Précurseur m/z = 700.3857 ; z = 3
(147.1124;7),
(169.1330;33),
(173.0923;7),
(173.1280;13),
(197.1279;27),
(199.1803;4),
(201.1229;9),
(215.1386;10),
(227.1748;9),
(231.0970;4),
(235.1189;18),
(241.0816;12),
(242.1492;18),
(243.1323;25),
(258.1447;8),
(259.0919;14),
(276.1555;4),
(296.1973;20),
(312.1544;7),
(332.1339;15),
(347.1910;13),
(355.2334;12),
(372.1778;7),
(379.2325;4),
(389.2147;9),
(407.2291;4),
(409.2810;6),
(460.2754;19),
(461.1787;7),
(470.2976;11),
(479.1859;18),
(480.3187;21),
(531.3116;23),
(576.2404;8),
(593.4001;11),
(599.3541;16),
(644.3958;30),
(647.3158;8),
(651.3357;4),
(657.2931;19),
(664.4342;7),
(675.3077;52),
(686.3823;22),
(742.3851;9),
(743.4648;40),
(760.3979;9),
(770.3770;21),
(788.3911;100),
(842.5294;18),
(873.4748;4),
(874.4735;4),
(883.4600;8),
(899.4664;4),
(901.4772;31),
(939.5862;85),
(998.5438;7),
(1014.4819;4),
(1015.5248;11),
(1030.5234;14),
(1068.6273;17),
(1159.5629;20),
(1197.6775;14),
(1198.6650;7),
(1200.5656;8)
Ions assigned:
* 147.1124 = y1 +K
* 276.1555 = y2 +E
* 347.1910 = y3 +A
* 460.2754 = y4 +L
* 531.3116 = y5 +A
* 644.3958 = y6 +L
* 743.4648 = y7 +V
* 842.5294 = y8 +V
* 939.5862 = y9 +P
* 470.2976 = y9++
* 1068.6273 = y10 +E
* 1197.6775 = y11 +E
* 235.1189 = b2 +HP
* 479.1859 = b4 +DE
* 576.2404 = b5 +P
* 675.3077 = b6 +V
* 788.3911 = b7 +L
* 901.4772 = b8 +L
* 1030.5234 = b9 +E
* 1159.5629 = b10 +E
* 258.1447 = y2-H2O
* 332.1339 = b3-H2O
* 461.1787 = b4-H2O
* 657.2931 = b6-H2O
* 770.3770 = b7-H2O
* 883.4600 = b8-H2O
* 647.3158 = a6
* 760.3979 = a7
* 873.4748 = a8
* 169.1330 = internal-PV-CO
* 197.1279 = internal-PV
* 199.1803 = internal-LL-CO
* 215.1386 = internal-LE-CO
* 227.1748 = internal-LL
* 231.0970 = internal-EE-CO
* 241.0816 = internal-EE-H2O
* 243.1323 = internal-LE
* 259.0919 = internal-EE
* 296.1973 = internal-PVV
* 372.1778 = internal-LEE
* 409.2810 = internal-PVVL
* 480.3187 = internal-PVVLA
* 593.4001 = internal-PVVLAL
* 651.3357 = internal-PDEPVL
* 874.4735 = a8 M+1
Rank 1: HPDEPVLLEEPVVLALAEK via the M+1 peak (90%)
Molecular formula: C96H156N22O30
Bonds covered: 16 of 18
Measured neutral mass: 2098.135 Da (M+1 peak)

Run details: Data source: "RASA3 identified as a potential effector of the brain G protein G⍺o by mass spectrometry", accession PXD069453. Sample from Mus musculus. Sample conditions: material: whole brain lysate immunoprecipitate; treatment: anti-Gαo IP, GTPγS; dose: 100 µM nucleotide; extract: gel plug in-gel tryptic digest. Digestion of the proteins employed trypsin. Instrument: Q Exactive Plus (fragmentation by HCD).